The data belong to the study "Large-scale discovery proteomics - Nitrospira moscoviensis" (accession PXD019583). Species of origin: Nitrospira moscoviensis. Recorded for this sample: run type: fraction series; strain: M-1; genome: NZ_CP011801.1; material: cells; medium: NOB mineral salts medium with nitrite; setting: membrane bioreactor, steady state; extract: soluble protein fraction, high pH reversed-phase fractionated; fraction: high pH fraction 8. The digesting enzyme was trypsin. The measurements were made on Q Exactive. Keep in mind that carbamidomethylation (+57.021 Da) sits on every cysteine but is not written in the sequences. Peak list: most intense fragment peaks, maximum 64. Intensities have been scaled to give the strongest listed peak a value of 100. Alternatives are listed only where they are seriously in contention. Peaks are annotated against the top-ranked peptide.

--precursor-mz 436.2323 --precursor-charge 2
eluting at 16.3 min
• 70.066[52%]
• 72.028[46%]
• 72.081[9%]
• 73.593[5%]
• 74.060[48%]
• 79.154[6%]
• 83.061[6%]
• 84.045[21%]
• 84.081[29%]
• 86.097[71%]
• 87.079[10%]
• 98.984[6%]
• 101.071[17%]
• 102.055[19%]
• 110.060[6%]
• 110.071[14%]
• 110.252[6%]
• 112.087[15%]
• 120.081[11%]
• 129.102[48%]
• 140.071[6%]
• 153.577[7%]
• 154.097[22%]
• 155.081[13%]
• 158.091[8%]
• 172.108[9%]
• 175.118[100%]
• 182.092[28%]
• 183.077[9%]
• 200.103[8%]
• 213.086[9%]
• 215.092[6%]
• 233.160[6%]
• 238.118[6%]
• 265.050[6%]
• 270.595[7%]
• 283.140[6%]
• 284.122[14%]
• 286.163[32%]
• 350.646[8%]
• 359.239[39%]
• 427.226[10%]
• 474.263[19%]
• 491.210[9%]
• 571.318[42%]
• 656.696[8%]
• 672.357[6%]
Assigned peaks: {"y1 +R": 175.12, "y3 +AL": 359.24, "y4 +D": 474.26, "y5 +P": 571.32, "y5^2": 286.16, "y6 +T": 672.36, "b2 +QA": 200.10, "y1-NH3": 158.09, "b2-H2O": 182.09, "b2-NH3": 183.08, "b3-H2O": 283.14, "b3-NH3": 284.12, "a1": 101.07, "a2": 172.11, "p-H2O^2": 427.23, "internal PD": 213.09, "imm. P": 70.07, "imm. T": 74.06, "imm. Q-NH3": 84.05, "imm. L/I": 86.10, "imm. R-NH3": 112.09}
Call: QATPDALR
Confidence: confident
Other candidates: none found
PTMs: none | Molecular formula: C36H62N12O13 | Calculated monoisotopic mass: 870.4559 Da | Share of listed intensity explained: 63% | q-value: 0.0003 | Source protein: Radical SAM (Modular protein) (NITMOv2_0404, A0A0K2G7C9) | Location: 582-589 | Observed mass: 870.450 Da | Order not fixed by the main ion series: Q1-A2, A6-L7